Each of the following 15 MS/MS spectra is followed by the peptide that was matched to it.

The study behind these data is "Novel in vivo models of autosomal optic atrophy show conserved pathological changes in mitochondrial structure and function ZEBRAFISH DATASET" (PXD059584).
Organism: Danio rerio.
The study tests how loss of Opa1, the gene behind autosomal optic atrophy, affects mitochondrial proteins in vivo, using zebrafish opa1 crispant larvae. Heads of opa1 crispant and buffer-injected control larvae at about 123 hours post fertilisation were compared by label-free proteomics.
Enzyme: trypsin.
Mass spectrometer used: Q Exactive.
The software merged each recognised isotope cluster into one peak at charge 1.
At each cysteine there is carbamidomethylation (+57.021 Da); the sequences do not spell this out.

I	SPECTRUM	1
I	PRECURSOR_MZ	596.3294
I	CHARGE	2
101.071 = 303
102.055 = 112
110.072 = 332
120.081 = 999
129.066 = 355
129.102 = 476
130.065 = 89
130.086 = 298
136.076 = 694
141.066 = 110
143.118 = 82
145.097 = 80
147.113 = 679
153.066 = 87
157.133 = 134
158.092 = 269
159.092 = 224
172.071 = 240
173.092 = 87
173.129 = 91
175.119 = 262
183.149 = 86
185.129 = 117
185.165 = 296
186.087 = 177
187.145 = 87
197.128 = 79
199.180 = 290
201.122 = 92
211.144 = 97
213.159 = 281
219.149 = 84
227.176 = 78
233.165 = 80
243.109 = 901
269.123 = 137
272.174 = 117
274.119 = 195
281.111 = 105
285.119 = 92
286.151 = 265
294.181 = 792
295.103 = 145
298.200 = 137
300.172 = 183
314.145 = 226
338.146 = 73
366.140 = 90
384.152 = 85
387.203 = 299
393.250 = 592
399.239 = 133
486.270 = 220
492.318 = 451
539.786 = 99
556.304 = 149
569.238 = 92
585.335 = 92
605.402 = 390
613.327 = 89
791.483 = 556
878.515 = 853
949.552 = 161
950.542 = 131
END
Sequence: AGNASWIVVFK
Confidence in the match: high
Modified residues: none
Bonds covered: 9 of 10
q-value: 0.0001
Taxon: Danio rerio
Residues whose order the peaks leave open: A1-G2
Interpreted peaks: 101.071 = a2; 120.081 = imm F; 129.066 = b2; 129.102 = y1-18; 130.086 = y1-17; 147.113 = y1; 158.092 = NA-28 internal; 159.092 = imm W; 172.071 = GN internal; 185.165 = IV-28 internal; 186.087 = NA internal; 213.159 = IV internal; 243.109 = b3; 272.174 = WI-28 internal; 274.119 = SW internal; 286.151 = a4; 294.181 = y2; 300.172 = WI internal; 314.145 = b4; 384.152 = b5-17; 387.203 = SWI internal; 393.250 = y3; 399.239 = WIV internal; 486.270 = SWIV internal; 492.318 = y4; 605.402 = y5; 791.483 = y6; 878.515 = y7; 949.552 = y8

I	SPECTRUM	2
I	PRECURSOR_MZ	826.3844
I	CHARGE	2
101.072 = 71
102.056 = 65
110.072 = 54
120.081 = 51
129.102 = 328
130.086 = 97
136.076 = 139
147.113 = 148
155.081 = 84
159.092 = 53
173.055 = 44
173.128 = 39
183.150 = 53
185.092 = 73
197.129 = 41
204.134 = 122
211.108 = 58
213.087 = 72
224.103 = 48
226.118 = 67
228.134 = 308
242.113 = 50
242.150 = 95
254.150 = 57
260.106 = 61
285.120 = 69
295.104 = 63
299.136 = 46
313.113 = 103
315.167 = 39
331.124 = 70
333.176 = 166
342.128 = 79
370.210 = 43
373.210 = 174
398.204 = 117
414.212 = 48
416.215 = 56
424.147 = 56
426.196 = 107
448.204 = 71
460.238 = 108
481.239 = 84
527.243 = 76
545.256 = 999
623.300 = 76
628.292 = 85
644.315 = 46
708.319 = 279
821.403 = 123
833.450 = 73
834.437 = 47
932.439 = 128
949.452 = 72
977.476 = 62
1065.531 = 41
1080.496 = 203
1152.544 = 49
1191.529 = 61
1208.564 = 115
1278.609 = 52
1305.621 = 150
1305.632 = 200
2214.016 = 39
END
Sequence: GDGTLQMQLYPDEGK
Confidence in the match: high
Modified residues: none
Bonds covered: 11 of 14
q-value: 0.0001
Taxon: Danio rerio
Residues whose order the peaks leave open: G1-D2, G3-T4, M7-Q8
Interpreted peaks: 101.072 = imm Q; 102.056 = imm E; 129.102 = y1-18; 130.086 = y1-17; 136.076 = imm Y; 147.113 = y1; 173.055 = b2; 185.092 = PD-28 internal; 204.134 = y2; 213.087 = PD internal; 242.150 = LQ internal; 260.106 = QM internal; 313.113 = b4-18; 315.167 = y3-18; 331.124 = b4; 333.176 = y3; 342.128 = PDE internal; 426.196 = b5-18; 448.204 = y4; 527.243 = y5-18; 545.256 = y5; 708.319 = y6; 821.403 = y7; 932.439 = y8-17; 1080.496 = y9; 1191.529 = y10-17; 1208.564 = y10

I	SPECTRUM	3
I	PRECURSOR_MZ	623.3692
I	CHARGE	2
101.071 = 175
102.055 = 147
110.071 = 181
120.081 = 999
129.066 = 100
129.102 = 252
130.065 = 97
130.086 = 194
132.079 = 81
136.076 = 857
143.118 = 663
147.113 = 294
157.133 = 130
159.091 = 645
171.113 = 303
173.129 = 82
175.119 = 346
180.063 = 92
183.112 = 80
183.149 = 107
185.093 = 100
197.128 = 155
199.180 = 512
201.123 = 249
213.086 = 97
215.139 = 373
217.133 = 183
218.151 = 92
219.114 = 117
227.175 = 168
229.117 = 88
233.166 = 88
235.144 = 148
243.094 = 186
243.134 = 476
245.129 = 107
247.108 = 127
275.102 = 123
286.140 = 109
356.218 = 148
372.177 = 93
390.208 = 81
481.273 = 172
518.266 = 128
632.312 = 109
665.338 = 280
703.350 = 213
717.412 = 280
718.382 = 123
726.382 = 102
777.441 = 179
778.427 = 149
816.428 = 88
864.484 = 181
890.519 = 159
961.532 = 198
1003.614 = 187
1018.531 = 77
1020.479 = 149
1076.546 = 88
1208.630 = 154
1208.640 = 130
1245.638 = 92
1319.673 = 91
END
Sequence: LELLTEISSLK
Confidence in the match: fairly high
Modified residues: none
Bonds covered: 4 of 10
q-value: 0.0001
Taxon: Danio rerio
Residues whose order the peaks leave open: L1-E2, T5-L10
Interpreted peaks: 102.055 = imm E; 129.102 = y1-18; 130.086 = y1-17; 147.113 = y1; 215.139 = a2; 243.134 = b2; 356.218 = b3; 777.441 = y7; 890.519 = y8

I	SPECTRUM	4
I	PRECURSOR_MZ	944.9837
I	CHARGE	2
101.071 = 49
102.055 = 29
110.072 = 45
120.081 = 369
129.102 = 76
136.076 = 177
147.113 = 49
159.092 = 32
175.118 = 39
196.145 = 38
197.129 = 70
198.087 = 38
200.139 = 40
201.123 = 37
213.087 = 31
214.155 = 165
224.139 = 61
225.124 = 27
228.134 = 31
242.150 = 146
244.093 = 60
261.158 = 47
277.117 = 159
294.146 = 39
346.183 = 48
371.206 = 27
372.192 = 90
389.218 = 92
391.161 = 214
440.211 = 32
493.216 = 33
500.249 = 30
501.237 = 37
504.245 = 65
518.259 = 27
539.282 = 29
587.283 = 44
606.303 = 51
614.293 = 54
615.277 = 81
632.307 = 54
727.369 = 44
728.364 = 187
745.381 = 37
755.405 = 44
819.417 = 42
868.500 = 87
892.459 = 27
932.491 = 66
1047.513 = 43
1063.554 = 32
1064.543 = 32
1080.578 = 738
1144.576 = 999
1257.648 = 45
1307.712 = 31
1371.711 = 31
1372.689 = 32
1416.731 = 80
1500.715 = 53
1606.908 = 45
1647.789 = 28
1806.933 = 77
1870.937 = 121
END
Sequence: QLFENIPDINVIM(ox)GGGR
Confidence in the match: high
Modified residues: oxidation on M13
Bonds covered: 12 of 16
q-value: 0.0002
Taxon: Danio rerio
Residues whose order the peaks leave open: Q1-L2, N10-V11
Interpreted peaks: 101.071 = a1; 102.055 = imm E; 120.081 = imm F; 175.118 = y1; 200.139 = NI-28 internal; 213.087 = PD internal; 214.155 = a2; 224.139 = b2-18; 225.124 = b2-17; 228.134 = NI internal; 242.150 = b2; 244.093 = EN internal; 261.158 = LF internal; 277.117 = FE internal; 346.183 = y4; 371.206 = b3-18; 372.192 = b3-17; 389.218 = b3; 391.161 = FEN internal; 440.211 = NIPD internal; 493.216 = y5; 500.249 = b4-18; 501.237 = b4-17; 504.245 = LFEN internal; 518.259 = b4; 539.282 = PDINV internal; 606.303 = y6; 614.293 = b5-18; 615.277 = b5-17; 632.307 = b5; 727.369 = b6-18; 728.364 = b6-17; 745.381 = b6; 819.417 = y8; 868.500 = y9-64; 932.491 = y9; 1047.513 = y10; 1080.578 = y11-64; 1144.576 = y11; 1257.648 = y12; 1307.712 = y13-64; 1371.711 = y13; 1647.789 = y15

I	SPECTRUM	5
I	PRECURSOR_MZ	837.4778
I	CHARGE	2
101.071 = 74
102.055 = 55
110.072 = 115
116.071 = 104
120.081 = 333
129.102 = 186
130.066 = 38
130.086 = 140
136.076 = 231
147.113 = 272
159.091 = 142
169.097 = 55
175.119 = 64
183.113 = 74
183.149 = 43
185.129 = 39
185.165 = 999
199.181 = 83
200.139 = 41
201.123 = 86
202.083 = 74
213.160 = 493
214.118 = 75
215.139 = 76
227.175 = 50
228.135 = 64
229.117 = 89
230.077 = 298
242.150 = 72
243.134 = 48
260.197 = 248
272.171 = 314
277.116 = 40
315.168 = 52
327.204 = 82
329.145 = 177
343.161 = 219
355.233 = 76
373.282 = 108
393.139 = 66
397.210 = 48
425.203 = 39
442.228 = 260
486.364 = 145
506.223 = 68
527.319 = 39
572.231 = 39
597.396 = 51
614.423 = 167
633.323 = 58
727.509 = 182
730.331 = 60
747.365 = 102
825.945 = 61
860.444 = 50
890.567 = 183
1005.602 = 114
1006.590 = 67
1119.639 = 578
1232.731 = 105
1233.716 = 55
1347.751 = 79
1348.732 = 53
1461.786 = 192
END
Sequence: IVNDLNDYIQLIIK
Confidence in the match: high
Modified residues: none
Bonds covered: 12 of 13
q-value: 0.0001
Taxon: Danio rerio
Residues whose order the peaks leave open: I1-V2
Interpreted peaks: 101.071 = imm Q; 129.102 = y1-18; 130.086 = y1-17; 136.076 = imm Y; 147.113 = y1; 185.165 = a2; 199.181 = LI-28 internal; 200.139 = LN-28 internal; 201.123 = DL-28 internal; 202.083 = ND-28 internal; 213.160 = b2; 214.118 = VN internal; 227.175 = LI internal; 228.135 = LN internal; 229.117 = DL internal; 230.077 = ND internal; 242.150 = IQ internal; 260.197 = y2; 327.204 = b3; 329.145 = VND internal; 343.161 = NDL internal; 355.233 = IQL internal; 373.282 = y3; 393.139 = NDY internal; 425.203 = b4-17; 442.228 = b4; 486.364 = y4; 506.223 = LNDY internal; 597.396 = y5-17; 614.423 = y5; 727.509 = y6; 890.567 = y7; 1005.602 = y8; 1119.639 = y9; 1232.731 = y10; 1347.751 = y11; 1461.786 = y12

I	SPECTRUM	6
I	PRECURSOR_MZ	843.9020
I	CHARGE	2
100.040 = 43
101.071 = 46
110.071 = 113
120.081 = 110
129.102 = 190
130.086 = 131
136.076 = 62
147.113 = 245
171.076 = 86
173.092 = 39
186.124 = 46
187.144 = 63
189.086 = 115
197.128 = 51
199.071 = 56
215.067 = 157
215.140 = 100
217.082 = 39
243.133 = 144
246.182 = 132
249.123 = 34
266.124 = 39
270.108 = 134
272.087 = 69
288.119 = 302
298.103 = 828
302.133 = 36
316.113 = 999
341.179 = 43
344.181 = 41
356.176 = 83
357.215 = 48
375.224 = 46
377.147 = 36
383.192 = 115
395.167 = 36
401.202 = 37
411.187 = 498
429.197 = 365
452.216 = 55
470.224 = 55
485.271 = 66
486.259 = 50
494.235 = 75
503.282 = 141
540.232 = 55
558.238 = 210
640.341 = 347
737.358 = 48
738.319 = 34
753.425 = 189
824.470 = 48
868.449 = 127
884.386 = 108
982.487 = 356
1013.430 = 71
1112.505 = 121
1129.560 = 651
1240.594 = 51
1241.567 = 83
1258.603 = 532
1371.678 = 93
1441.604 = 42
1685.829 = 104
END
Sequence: (ac)-GDTLEFNDIHQEVK
Confidence in the match: high
Modified residues: acetylation on the N-terminus
Bonds covered: 13 of 13
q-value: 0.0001
Taxon: Danio rerio
Residues whose order the peaks leave open: none
Interpreted peaks: 100.040 = b1; 101.071 = imm Q; 110.071 = imm H; 120.081 = imm F; 129.102 = y1-18; 130.086 = y1-17; 147.113 = y1; 187.144 = TL-28 internal; 189.086 = DT-28 internal; 197.128 = TL-18 internal; 199.071 = DT-18 internal; 215.067 = b2; 215.140 = TL internal; 217.082 = DT internal; 243.133 = LE internal; 246.182 = y2; 266.124 = HQ internal; 288.119 = a3; 298.103 = b3-18; 316.113 = b3; 344.181 = TLE internal; 357.215 = y3-18; 375.224 = y3; 377.147 = FND internal; 395.167 = HQE internal; 401.202 = a4; 411.187 = b4-18; 429.197 = b4; 485.271 = y4-18; 486.259 = y4-17; 494.235 = DIHQ internal; 503.282 = y4; 540.232 = b5-18; 558.238 = b5; 640.341 = y5; 753.425 = y6; 868.449 = y7; 982.487 = y8; 1129.560 = y9; 1240.594 = y10-18; 1241.567 = y10-17; 1258.603 = y10; 1371.678 = y11; 1441.604 = b12

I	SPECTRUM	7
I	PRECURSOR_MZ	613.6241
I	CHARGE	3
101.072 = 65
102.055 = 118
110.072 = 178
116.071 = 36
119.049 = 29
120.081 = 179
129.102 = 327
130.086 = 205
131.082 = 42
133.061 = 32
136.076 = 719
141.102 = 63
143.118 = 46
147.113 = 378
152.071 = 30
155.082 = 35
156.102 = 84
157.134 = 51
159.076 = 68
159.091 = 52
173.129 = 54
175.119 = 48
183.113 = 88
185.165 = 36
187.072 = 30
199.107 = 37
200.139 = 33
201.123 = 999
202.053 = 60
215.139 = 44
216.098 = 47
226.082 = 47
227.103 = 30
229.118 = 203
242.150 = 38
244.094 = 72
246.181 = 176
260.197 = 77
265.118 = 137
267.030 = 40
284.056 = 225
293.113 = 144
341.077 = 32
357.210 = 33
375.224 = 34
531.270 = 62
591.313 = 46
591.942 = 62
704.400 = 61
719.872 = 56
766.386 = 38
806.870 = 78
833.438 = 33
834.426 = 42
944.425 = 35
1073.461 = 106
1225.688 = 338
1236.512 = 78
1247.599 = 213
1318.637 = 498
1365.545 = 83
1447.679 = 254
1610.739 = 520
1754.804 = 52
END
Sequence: DIYEAGEARWGTDEVK
Confidence in the match: high
Modified residues: none
Bonds covered: 8 of 15
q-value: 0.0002
Taxon: Danio rerio
Residues whose order the peaks leave open: D1-I2, G6-E7, A8-D13
Interpreted peaks: 102.055 = imm E; 129.102 = y1-18; 130.086 = y1-17; 131.082 = GT-28 internal; 136.076 = imm Y; 147.113 = y1; 159.076 = GT internal; 159.091 = imm W; 187.072 = GE internal; 201.123 = a2; 229.118 = b2; 246.181 = y2; 265.118 = YE-28 internal; 293.113 = YE internal; 357.210 = y3-18; 375.224 = y3; 531.270 = y9^2; 1247.599 = y11; 1318.637 = y12; 1447.679 = y13; 1610.739 = y14

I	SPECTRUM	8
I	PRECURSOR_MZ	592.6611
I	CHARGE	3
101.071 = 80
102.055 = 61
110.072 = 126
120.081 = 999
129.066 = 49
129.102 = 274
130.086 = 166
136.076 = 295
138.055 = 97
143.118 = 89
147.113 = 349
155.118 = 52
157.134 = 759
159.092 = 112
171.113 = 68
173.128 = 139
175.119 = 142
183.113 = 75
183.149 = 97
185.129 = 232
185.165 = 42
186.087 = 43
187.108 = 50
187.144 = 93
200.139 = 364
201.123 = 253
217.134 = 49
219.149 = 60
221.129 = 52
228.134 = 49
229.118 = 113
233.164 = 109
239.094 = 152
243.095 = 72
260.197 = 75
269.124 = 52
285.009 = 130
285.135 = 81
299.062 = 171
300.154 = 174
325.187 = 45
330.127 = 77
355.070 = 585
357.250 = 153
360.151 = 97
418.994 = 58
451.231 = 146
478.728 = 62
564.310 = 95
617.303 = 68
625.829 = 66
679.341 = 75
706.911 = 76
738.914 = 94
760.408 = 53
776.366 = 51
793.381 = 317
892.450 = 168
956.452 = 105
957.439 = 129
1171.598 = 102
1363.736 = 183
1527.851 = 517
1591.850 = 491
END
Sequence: ALDLLDRM(ox)LTFNPLK
Confidence in the match: high
Modified residues: oxidation on M8
Bonds covered: 7 of 14
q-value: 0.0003
Taxon: Danio rerio
Residues whose order the peaks leave open: A1-L2, D6-N12
Interpreted peaks: 120.081 = imm F; 129.102 = y1-18; 130.086 = y1-17; 147.113 = y1; 157.134 = a2; 185.129 = b2; 260.197 = y2; 300.154 = b3; 325.187 = NPL internal; 357.250 = y3; 625.829 = y10^2; 706.911 = y12-64^2; 738.914 = y12^2; 1363.736 = y11; 1527.851 = y13-64; 1591.850 = y13

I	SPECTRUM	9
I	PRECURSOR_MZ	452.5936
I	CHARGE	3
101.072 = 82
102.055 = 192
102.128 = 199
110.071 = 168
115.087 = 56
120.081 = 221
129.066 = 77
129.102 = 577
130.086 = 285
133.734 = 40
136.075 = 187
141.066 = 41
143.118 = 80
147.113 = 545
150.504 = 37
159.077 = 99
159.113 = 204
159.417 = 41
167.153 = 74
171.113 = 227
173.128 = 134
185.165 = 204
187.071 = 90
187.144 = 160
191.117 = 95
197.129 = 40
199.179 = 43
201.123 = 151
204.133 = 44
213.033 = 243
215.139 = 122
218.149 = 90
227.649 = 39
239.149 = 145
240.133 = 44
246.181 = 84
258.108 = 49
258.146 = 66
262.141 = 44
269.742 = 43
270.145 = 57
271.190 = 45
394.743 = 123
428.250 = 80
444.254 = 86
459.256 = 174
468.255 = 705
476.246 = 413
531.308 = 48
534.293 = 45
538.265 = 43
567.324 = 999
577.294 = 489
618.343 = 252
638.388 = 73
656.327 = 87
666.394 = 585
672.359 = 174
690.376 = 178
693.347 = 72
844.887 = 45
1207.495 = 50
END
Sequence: VRPDVVLTGSGQK
Confidence in the match: high
Modified residues: none
Bonds covered: 6 of 12
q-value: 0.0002
Taxon: Danio rerio
Residues whose order the peaks leave open: V1-D4, G9-Q12
Interpreted peaks: 101.072 = imm Q; 120.081 = b2-17^2; 129.102 = y1-18; 130.086 = y1-17; 141.066 = TG-18 internal; 147.113 = y1; 159.077 = TG internal; 187.144 = LT-28 internal; 197.129 = LT-18 internal; 215.139 = LT internal; 239.149 = b2-17; 258.146 = y2-17; 468.255 = b4; 476.246 = y5; 567.324 = b5; 577.294 = y6; 666.394 = b6; 690.376 = y7

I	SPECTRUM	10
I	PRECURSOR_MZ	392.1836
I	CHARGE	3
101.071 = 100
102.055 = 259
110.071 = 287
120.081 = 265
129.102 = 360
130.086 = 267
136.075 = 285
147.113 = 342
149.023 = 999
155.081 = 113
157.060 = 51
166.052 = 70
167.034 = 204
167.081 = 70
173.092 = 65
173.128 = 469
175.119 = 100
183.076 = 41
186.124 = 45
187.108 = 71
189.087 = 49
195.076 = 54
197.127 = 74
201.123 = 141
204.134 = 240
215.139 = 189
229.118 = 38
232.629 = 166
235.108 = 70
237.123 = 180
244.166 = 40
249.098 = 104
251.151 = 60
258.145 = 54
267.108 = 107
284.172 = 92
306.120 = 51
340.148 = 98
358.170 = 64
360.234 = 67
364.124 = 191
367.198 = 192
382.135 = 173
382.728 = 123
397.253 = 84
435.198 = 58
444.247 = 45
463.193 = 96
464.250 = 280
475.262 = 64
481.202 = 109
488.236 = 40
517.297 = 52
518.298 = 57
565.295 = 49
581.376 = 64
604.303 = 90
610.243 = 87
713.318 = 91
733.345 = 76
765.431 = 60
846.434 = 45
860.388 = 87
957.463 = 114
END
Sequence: EHDVETPYGK
Confidence in the match: high
Modified residues: none
Bonds covered: 8 of 9
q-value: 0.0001
Taxon: Danio rerio
Residues whose order the peaks leave open: E1-H2
Interpreted peaks: 102.055 = a1; 110.071 = imm H; 129.102 = y1-18; 130.086 = y1-17; 136.075 = imm Y; 147.113 = y1; 186.124 = y2-18; 187.108 = y2-17; 204.134 = y2; 232.629 = y4^2; 249.098 = b2-18; 267.108 = b2; 364.124 = b3-18; 367.198 = y3; 382.135 = b3; 463.193 = b4-18; 464.250 = y4; 481.202 = b4; 565.295 = y5; 610.243 = b5

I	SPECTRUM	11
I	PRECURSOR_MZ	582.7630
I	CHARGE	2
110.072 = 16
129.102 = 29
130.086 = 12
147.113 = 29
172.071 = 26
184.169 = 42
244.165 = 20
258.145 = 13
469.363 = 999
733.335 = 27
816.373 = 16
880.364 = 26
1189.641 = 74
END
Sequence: NGLM(ox)NEDVEK
Confidence in the match: fairly high
Modified residues: oxidation on M4
Bonds covered: 4 of 9
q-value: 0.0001
Taxon: Danio rerio
Residues whose order the peaks leave open: N1-G2, N5-E9
Interpreted peaks: 129.102 = y1-18; 130.086 = y1-17; 147.113 = y1; 172.071 = b2; 258.145 = y2-18; 733.335 = y6; 816.373 = y7-64; 880.364 = y7

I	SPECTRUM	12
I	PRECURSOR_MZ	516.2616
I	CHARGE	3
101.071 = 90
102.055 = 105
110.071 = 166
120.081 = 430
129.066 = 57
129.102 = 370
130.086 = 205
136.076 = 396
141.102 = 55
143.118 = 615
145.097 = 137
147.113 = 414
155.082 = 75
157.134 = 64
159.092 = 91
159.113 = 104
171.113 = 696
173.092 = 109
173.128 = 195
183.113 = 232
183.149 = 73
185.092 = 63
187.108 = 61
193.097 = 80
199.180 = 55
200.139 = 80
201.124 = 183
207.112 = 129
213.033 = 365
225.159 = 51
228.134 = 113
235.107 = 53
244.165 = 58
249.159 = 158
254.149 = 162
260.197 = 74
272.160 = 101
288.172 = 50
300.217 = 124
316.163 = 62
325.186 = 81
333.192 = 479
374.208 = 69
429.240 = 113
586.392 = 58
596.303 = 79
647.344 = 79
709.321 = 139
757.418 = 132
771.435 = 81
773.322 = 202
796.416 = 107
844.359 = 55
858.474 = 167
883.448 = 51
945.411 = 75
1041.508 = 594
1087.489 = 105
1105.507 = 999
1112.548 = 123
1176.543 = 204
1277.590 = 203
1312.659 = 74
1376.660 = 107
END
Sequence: VAVTAPGM(ox)AREDWK
Confidence in the match: fairly high
Modified residues: oxidation on M8
Bonds covered: 6 of 13
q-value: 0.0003
Taxon: Danio rerio
Residues whose order the peaks leave open: V1-A2, P6-D12
Interpreted peaks: 102.055 = imm E; 129.102 = y1-18; 130.086 = y1-17; 143.118 = a2; 147.113 = y1; 159.092 = imm W; 171.113 = b2; 254.149 = AVT-18 internal; 272.160 = AVT internal; 316.163 = y2-17; 333.192 = y2; 1041.508 = y9-64; 1087.489 = y9-18; 1105.507 = y9; 1112.548 = y10-64; 1176.543 = y10; 1277.590 = y11; 1312.659 = y12-64; 1376.660 = y12

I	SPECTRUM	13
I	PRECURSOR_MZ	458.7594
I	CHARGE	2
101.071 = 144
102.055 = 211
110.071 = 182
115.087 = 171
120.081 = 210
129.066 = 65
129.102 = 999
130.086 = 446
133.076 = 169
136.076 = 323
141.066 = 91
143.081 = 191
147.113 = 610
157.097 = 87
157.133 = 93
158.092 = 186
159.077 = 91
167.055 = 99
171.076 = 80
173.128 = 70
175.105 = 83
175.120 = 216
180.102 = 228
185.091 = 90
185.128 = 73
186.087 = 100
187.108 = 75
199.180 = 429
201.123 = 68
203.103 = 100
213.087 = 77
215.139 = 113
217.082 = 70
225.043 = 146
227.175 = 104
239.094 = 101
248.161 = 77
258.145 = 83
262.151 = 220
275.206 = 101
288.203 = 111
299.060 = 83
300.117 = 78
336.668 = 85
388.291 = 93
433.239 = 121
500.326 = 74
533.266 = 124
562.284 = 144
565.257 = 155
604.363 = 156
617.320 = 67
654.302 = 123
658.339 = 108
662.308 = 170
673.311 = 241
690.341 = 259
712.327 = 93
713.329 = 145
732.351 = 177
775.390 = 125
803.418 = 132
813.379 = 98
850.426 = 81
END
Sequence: LLQEANTK
Confidence in the match: fairly high
Modified residues: none
Bonds covered: 6 of 7
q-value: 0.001
Taxon: Danio rerio
Residues whose order the peaks leave open: A5-N6
Interpreted peaks: 101.071 = imm Q; 102.055 = imm E; 129.102 = y1-18; 130.086 = y1-17; 147.113 = y1; 199.180 = a2; 227.175 = b2; 248.161 = y2; 336.668 = y6-18^2; 433.239 = y4; 562.284 = y5; 673.311 = y6-17; 690.341 = y6; 803.418 = y7

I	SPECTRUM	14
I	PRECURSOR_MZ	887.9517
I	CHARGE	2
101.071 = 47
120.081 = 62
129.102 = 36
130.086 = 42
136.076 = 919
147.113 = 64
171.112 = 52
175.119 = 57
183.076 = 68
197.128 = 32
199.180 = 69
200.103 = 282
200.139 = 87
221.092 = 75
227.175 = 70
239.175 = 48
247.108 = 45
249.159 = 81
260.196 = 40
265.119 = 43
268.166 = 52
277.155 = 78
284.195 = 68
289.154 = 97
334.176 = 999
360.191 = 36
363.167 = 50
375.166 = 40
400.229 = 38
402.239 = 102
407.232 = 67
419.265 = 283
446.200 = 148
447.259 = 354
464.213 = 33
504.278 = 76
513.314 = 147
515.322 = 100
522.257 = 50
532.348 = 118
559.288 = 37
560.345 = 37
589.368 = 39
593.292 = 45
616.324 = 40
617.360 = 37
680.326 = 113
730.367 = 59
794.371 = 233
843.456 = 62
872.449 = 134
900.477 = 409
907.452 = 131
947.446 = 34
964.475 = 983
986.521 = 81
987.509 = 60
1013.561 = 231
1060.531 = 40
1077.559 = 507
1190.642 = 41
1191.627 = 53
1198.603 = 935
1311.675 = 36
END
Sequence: AQYTLPDGSTLDIGPAR
Confidence in the match: high
Modified residues: none
Bonds covered: 8 of 16
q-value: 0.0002
Taxon: Danio rerio
Residues whose order the peaks leave open: A1-Q2, P6-D7, G8-D12, G14-A16
Interpreted peaks: 101.071 = imm Q; 136.076 = imm Y; 175.119 = y1; 183.076 = b2-17; 200.103 = b2; 268.166 = IGP internal; 363.167 = b3; 400.229 = y4; 446.200 = b4-18; 464.213 = b4; 513.314 = y5; 559.288 = b5-18; 986.521 = y10; 1198.603 = y12

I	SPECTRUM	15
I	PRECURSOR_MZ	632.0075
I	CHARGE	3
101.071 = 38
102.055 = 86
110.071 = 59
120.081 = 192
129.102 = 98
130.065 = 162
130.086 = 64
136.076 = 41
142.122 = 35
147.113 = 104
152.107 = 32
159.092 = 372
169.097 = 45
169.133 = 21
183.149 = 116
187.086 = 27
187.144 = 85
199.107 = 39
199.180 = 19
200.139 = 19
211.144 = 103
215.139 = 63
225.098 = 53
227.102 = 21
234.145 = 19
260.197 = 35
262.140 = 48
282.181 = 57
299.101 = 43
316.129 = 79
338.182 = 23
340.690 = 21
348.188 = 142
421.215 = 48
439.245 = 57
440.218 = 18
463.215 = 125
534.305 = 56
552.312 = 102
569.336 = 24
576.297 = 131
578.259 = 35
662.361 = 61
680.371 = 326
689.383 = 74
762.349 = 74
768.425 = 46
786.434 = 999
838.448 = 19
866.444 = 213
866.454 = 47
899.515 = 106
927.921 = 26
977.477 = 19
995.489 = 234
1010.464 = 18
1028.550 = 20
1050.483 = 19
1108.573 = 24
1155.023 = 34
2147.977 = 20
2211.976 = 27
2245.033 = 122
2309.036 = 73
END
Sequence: HSITLQWEIPLIDGGSK
Confidence in the match: high
Modified residues: none
Bonds covered: 13 of 16
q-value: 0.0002
Taxon: Danio rerio
Residues whose order the peaks leave open: H1-S2, T4-L5
Interpreted peaks: 101.071 = imm Q; 102.055 = imm E; 110.071 = imm H; 129.102 = y1-18; 130.086 = y1-17; 147.113 = y1; 159.092 = imm W; 183.149 = IP-28 internal; 187.144 = IT-28 internal; 211.144 = IP internal; 215.139 = IT internal; 225.098 = b2; 234.145 = y2; 316.129 = WE internal; 338.182 = b3; 340.690 = b6^2; 348.188 = y4; 421.215 = b4-18; 463.215 = y5; 534.305 = b5-18; 552.312 = b5; 576.297 = y6; 662.361 = b6-18; 680.371 = b6; 689.383 = y7; 768.425 = y8-18; 786.434 = y8; 866.454 = b7; 899.515 = y9; 977.477 = b8-18; 995.489 = b8; 1028.550 = y10; 1108.573 = b9